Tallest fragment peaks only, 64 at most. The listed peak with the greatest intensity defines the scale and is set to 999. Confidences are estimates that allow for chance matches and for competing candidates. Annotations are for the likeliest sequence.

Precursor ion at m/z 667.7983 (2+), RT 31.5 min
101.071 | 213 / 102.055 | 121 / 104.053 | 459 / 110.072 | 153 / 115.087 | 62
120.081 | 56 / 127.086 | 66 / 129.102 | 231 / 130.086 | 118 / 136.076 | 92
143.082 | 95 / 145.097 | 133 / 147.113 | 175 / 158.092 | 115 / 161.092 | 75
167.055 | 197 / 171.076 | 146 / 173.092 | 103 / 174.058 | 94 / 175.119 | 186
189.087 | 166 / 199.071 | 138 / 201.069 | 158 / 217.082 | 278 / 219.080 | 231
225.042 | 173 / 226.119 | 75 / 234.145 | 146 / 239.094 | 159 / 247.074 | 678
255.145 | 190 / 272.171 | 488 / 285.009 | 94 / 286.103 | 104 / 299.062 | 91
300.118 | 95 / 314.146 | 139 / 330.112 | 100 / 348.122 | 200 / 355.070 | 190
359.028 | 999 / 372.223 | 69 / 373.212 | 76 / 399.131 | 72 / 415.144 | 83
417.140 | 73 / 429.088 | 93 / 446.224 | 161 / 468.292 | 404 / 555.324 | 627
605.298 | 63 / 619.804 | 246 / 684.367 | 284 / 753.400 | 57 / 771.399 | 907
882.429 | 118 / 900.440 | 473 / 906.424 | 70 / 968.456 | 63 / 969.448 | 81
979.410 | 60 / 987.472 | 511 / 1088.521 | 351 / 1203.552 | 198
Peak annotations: 175.119 is y1 +R; 272.171 is y2 +P; 468.292 is y4 +PV; 555.324 is y5 +S; 684.367 is y6 +E; 771.399 is y7 +S; 900.440 is y8 +E; 987.472 is y9 +S; 1088.521 is y10 +T; 1203.552 is y11 +D; 247.074 is b2 +MD; 348.122 is b3 +T; 158.092 is y1-NH3; 255.145 is y2-NH3; 882.429 is y8-H2O; 330.112 is b3-H2O; 417.140 is b4-H2O; 219.080 is a2; 161.092 is internal TS-CO; 171.076 is internal TS-H2O; 189.087 is internal TS; 199.071 is internal DT-H2O; 217.082 is internal DT; 102.055 is Imm-E; 104.053 is Imm-M
Matches:
1. MDTSESESPVPR (firm, 99%)
Modified residues: none | Molecular formula: C53H87N15O23S | Error: +0.0 ppm | Matched intensity: 58% | Neutral mass: 1333.582 Da | Residues the ladder does not order: P9-V10

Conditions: The sample material stems from Drosophila melanogaster. The protein sample was treated with trypsin for digestion. MS2 spectra: HCD, acquired on Q Exactive.